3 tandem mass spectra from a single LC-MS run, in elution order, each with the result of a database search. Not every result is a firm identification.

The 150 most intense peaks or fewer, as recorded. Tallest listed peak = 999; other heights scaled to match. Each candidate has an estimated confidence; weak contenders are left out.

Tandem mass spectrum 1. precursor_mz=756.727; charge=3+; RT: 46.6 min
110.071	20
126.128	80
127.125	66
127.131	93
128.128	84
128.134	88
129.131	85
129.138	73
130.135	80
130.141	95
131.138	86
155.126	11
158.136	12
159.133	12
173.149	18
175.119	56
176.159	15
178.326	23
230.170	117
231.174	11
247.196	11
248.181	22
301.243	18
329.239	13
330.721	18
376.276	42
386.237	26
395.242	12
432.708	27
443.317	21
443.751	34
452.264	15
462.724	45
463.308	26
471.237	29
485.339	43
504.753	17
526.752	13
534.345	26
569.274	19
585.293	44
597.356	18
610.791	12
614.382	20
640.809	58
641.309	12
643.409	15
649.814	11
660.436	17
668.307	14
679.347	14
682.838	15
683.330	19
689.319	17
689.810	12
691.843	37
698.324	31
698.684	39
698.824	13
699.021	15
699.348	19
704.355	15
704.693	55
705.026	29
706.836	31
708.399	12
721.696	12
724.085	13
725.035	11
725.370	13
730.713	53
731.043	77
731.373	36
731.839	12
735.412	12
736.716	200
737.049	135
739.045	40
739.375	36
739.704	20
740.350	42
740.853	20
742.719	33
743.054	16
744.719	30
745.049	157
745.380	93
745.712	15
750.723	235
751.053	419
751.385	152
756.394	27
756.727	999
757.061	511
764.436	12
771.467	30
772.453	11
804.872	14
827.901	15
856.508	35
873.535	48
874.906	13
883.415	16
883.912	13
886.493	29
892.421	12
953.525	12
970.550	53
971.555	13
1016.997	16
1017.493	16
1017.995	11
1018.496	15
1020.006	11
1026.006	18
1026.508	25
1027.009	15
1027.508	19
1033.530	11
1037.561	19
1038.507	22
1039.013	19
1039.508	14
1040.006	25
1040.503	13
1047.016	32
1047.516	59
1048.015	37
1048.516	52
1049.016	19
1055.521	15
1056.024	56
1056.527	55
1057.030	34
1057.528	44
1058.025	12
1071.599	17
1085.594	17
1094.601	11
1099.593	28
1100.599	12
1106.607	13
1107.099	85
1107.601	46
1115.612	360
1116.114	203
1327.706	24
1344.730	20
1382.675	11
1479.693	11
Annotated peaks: 756.727 precursor^3, 757.061 precursor^3 isotope, 751.053 precursor-NH3^3, 750.723 precursor-H2O^3, 751.385 precursor-NH3^3 isotope, 230.170 cleaved tag, 130.141 reporter, 127.131 reporter, 128.134 reporter, 131.138 reporter, 129.131 reporter, 128.128 reporter, 126.128 reporter, 130.135 reporter, 129.138 reporter, 127.125 reporter, 640.809 y8-H2O^2, 175.119 y1, 970.550 b6, 585.293 y7^2, 485.339 b2, 740.350 b10^2, 856.508 b5, 443.751 y5-NH3^2, 698.324 y9-NH3^2, 706.836 y9^2, 771.467 y4-H2O, 886.493 y5-NH3, 1099.593 b7, 386.237 y4-H2O^2, 614.382 b3, 740.853 b10^2 isotope, 683.330 b9^2, 301.243 a1, 597.356 b3-NH3, 330.721 y3^2, 1071.599 a7, 660.436 y3, 883.415 y12-H2O^2, 643.409 y3-NH3, 827.901 y11^2, 452.264 y5^2, 804.872 b11^2, 883.912 y12-H2O^2 isotope, 526.752 y6-H2O^2, 329.239 b1, 698.824 y9-NH3^2 isotope, 971.555 b6 isotope, 641.309 y8-H2O^2 isotope, 953.525 b6-NH3, 892.421 y12^2, 1100.599 b7 isotope, 395.242 y4^2, 731.839 b10-NH3^2, 231.174 cleaved tag isotope, 772.453 y4-NH3, 649.814 y8^2, 1479.693 b10
ID: [TMT6plex]-VRELENEVENEQK[TMT6plex]R, carrying a calcium ion in place of two protons (+37.947 Da) at an undetermined site
Match confidence: highly likely

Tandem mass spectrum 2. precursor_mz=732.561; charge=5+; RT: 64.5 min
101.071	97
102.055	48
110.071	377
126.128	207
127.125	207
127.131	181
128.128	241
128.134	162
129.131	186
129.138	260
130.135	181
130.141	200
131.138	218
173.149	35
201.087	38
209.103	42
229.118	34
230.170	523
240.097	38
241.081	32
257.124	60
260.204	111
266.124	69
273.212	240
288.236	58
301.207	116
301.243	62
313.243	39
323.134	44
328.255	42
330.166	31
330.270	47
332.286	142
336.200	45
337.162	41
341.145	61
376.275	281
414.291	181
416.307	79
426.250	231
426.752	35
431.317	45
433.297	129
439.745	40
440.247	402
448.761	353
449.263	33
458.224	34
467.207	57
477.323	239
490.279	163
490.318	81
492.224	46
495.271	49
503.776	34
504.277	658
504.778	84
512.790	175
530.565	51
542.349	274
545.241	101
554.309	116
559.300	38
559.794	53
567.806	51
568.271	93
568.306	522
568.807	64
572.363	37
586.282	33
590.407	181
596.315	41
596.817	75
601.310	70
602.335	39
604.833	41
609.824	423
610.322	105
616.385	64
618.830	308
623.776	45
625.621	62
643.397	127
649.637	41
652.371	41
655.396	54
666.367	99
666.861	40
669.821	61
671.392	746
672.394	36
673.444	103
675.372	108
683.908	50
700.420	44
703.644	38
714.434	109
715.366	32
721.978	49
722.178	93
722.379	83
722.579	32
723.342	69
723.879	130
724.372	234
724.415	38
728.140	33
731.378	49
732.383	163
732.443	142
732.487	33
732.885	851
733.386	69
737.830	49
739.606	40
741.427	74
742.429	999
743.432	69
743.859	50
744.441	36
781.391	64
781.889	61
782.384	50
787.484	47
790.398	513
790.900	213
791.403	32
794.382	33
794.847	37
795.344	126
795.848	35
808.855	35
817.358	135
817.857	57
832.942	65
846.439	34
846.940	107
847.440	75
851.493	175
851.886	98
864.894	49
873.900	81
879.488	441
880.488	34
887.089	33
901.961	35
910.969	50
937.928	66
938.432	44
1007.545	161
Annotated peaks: 742.429 b5, 671.392 b4, 504.277 b7^2, 230.170 cleaved tag, 568.306 b8^2, 790.398 b12^2, 879.488 b6, 609.824 b9-H2O^2, 440.247 b6^2, 110.071 Imm-H, 618.830 b9^2, 376.275 y1, 542.349 b3, 129.138 reporter, 128.128 reporter, 273.212 a1, 724.372 b11-NH3^2, 131.138 reporter, 790.900 b12^2 isotope, 127.125 reporter, 126.128 reporter, 130.141 reporter, 129.131 reporter, 414.291 b2, 127.131 reporter, 130.135 reporter, 851.493 a6, 732.383 internal EEDK[TMT6plex] isotope, 128.134 reporter, 1007.545 b7, 723.879 b11-H2O^2, 643.397 a4, 301.207 b1, 714.434 a5, 675.372 b10^2, 846.940 b13^2, 610.322 b9-H2O^2 isotope, 666.367 b10-H2O^2, 101.071 Imm-Q, 504.778 b7^2 isotope, 847.440 b13^2 isotope, 743.432 b5 isotope, 266.124 internal HQ, 781.391 b12-H2O^2, 568.807 b8^2 isotope, 781.889 b12-H2O^2 isotope, 257.124 internal QQ, 559.794 b8-NH3^2, 910.969 b14^2, 782.384 b12-H2O^2 2nd isotope, 495.271 b7-H2O^2, 731.378 internal EEDK[TMT6plex], 102.055 Imm-E, 209.103 internal AH, 337.162 internal AHQ, 602.335 internal EDK[TMT6plex], 724.415 b5-H2O, 559.300 b8-H2O^2, 201.087 internal EA, 572.363 internal DK[TMT6plex]V, 744.441 b5 2nd isotope, 672.394 b4 isotope, 901.961 b14-H2O^2, 229.118 internal LD, 458.224 internal QTLD, 880.488 b6 isotope, 791.403 b12^2 2nd isotope, 330.166 internal TLD
ID: [TMT6plex]-ALQEAHQQTLDDLQAEEDK[TMT6plex]VNS[Phospho]LS[Phospho]K[TMT6plex] as its M+1 isotope
Match confidence: about even
Close rivals: [TMT6plex]-ALQEAHQQTLDDLQAEEDK[TMT6plex]VN[Deamidated]S[Phospho]LS[Phospho]K[TMT6plex] (less likely)
Either deamidation, or the instrument picked a heavier isotope.

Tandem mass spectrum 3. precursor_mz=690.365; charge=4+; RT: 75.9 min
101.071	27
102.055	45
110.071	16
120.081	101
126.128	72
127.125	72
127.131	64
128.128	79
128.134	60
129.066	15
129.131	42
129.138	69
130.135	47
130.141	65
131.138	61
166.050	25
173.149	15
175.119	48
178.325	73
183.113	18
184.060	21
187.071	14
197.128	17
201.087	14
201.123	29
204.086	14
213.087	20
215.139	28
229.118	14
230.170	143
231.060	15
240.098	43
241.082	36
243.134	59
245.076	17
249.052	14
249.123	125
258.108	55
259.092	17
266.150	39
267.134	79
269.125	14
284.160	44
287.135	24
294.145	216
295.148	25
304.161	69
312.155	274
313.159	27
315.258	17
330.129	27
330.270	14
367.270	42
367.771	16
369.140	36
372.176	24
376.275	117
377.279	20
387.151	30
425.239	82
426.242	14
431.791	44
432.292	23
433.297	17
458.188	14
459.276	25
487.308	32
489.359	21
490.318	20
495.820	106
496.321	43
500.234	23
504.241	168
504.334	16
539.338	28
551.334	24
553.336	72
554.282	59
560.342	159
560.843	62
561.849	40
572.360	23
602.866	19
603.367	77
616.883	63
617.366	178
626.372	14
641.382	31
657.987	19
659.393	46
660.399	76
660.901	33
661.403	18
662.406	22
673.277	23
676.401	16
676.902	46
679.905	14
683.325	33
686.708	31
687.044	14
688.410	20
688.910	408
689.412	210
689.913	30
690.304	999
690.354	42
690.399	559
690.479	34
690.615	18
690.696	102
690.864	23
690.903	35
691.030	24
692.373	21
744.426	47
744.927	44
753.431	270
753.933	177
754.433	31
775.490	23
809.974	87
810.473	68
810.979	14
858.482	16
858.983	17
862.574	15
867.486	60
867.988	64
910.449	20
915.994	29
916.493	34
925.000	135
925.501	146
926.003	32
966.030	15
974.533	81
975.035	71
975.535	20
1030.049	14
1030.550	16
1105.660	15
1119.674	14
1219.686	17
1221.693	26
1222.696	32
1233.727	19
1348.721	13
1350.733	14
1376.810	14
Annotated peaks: 753.431 y9^2, 753.933 y9^2 isotope, 560.342 y5^2, 925.501 y12^2 isotope, 230.170 cleaved tag, 925.000 y12^2, 376.275 y1, 495.820 y4^2, 809.974 y10^2, 128.128 reporter, 660.399 y7^2, 127.125 reporter, 126.128 reporter, 129.138 reporter, 810.473 y10^2 isotope, 130.141 reporter, 127.131 reporter, 867.988 y11^2 isotope, 616.883 y6^2, 560.843 y5^2 isotope, 131.138 reporter, 867.486 y11^2, 128.134 reporter, 130.135 reporter, 744.426 y9-H2O^2, 102.055 Imm-E, 744.927 y9-H2O^2 isotope, 431.791 y3^2, 496.321 y4^2 isotope, 129.131 reporter, 367.270 y2^2, 369.140 internal EQE-H2O, 916.493 y12-H2O^2 isotope, 660.901 y7^2 isotope, 487.308 y4-NH3^2, 926.003 y12^2 2nd isotope, 754.433 y9^2 2nd isotope, 387.151 internal EQE, 915.994 y12-H2O^2, 101.071 Imm-Q, 551.334 y5-H2O^2, 432.292 y3^2 isotope, 500.234 internal LEQE, 572.360 a3, 377.279 y1 isotope, 661.403 y7^2 2nd isotope, 315.258 a1, 858.983 y11-H2O^2 isotope, 367.771 y2^2 isotope, 858.482 y11-H2O^2, 862.574 y3, 810.979 y10^2 2nd isotope, 1376.810 y8, 1119.674 y5, 679.905 y8-H2O^2
ID: [TMT6plex]-LEQQT[Phospho]DDLEGSLEQEK[TMT6plex]K[TMT6plex] as its M+1 isotope
Match confidence: highly likely
Share of listed intensity explained: 35% | Bonds covered: 12 of 16 | Stretches of unproven order: L1-T5

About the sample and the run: The sample originates from Mus musculus. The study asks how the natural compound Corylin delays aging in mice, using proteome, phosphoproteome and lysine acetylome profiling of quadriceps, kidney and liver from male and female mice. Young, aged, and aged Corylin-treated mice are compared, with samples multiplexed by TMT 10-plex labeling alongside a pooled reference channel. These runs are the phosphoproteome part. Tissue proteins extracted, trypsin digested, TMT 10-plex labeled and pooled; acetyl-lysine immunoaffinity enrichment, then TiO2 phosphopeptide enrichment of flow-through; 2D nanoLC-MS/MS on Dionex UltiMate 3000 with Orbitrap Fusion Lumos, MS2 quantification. Sample details: strain: C57BL/6J; material: quadriceps muscle; extract: TiO2 phosphopeptide enrichment (acetyl-lysine flow-through); sex: female; mixed groups: young, aged, aged + Corylin, pooled reference. Digest: trypsin. Spectrometer: Orbitrap Fusion Lumos.